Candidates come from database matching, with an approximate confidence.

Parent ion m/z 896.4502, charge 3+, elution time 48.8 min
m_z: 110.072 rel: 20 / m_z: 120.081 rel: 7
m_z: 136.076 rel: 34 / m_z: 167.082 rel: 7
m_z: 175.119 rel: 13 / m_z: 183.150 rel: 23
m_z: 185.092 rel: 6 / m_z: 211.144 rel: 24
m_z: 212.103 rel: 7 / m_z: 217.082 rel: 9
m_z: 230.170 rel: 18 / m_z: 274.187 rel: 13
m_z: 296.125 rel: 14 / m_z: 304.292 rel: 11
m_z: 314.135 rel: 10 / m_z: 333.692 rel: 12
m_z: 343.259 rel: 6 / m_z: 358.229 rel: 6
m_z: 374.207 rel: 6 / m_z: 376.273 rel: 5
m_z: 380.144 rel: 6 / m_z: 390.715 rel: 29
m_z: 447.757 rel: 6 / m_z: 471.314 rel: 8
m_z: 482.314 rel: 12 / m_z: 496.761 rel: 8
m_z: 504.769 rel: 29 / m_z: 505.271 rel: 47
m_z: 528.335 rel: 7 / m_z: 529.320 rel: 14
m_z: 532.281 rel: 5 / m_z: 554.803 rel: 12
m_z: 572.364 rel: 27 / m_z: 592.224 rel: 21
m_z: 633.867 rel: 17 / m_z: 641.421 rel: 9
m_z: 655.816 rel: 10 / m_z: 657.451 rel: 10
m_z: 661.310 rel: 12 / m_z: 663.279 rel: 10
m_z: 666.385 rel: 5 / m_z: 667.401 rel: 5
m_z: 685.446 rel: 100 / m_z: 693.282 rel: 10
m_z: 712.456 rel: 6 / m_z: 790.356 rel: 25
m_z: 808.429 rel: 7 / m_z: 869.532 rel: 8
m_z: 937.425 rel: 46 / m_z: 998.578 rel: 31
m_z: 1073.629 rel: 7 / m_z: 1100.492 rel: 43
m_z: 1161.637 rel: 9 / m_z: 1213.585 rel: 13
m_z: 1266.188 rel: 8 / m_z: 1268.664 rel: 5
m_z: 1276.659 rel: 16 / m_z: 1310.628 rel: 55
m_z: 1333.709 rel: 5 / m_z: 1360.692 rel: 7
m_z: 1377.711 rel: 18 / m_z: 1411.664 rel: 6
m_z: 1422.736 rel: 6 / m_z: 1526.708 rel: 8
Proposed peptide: [+229.1629]-IQTLPSEYDTPLYFEEEEVR (99%)
Modified residues: a TMT 6/10/11-plex tag on the N-terminus
Elemental formula: C119[13C]4H184N25[15N]O41
Calculated monoisotopic mass: 2686.3217 Da
Error: +2.6 ppm
Share of listed intensity explained: 67%
Backbone bonds with an ion: 17 of 19
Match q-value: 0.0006
From protein: Actin-histidine N-methyltransferase (Setd3, G3V6U9)
Position in protein: 176-195
Peptide ends: one end was not made by the enzyme
Explained peaks:
175.119 y1 +R
274.187 y2 +V
532.281 y4 +EE
661.310 y5 +E
790.356 y6 +E
937.425 y7 +F
1100.492 y8 +Y
1213.585 y9 +L
1310.628 y10 +P
655.816 y10 2+
1411.664 y11 +T
1526.708 y12 +D
343.259 b1 +[+229.1629]-I
471.314 b2 +Q
572.364 b3 +T
685.446 b4 +L
869.532 b6 +PS
998.578 b7 +E
1161.637 b8 +Y
1276.659 b9 +D
1377.711 b10 +T
1360.692 b10-NH3
657.451 a4
167.082 int PS-H2O
183.150 int LP-CO
185.092 int PS
211.144 int LP
217.082 int SE
296.125 int PSE-H2O
314.135 int PSE
374.207 int PLY
380.144 int SEY
592.224 int PSEYD
120.081 immonium F
136.076 immonium Y
230.170 whole tag

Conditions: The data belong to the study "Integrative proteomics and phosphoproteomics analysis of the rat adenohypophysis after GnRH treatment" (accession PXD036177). Organism of origin: Rattus norvegicus. Cleaved with trypsin. Instrument: Q Exactive HF (fragmentation by HCD).